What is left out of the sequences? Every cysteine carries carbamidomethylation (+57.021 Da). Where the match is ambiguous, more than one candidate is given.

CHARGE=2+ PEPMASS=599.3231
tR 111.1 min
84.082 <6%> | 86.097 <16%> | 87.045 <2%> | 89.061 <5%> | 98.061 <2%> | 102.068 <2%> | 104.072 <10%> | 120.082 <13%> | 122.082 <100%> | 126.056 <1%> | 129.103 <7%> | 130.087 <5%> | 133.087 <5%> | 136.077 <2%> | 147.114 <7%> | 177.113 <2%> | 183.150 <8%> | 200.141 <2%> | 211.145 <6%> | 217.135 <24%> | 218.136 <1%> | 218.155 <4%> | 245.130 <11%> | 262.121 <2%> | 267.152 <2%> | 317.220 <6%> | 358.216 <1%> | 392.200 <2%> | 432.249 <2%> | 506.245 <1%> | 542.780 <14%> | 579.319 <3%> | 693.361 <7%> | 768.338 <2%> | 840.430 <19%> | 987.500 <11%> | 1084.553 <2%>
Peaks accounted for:
147.114  y1 +K
317.220  y3 +VA
432.249  y4 +D
579.319  y5 +F
693.361  y6 +N
840.430  y7 +F
987.500  y8 +F
1084.553  y9 +P
542.780  y9++
211.145  b2 +IP
358.216  b3 +F
129.103  y1-H2O
130.087  y1-NH3
200.141  y2-H2O
183.150  a2
392.200  PFF internal
506.245  PFFN internal
768.338  PFFNFD internal
84.082  imm. K-NH3
86.097  imm. L/I
120.082  imm. F
Candidate peptides:
  IPFFNFDVAK | very high
Modified residues: none
Chemical formula: C60H84N12O14
Calculated mass: 1196.6230 Da
Share of listed intensity explained: 44%
Protein match: Putative cytotoxin-like protein (A0A4D5RMU9)
Position in protein: 51-60
Residues the ladder does not order: V8-A9

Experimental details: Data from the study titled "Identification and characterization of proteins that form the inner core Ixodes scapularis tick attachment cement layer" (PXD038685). Species listed for the study: Ixodes scapularis and Oryctolagus cuniculus. Digestion of the proteins employed trypsin. Note that the instrument was Q Exactive HF.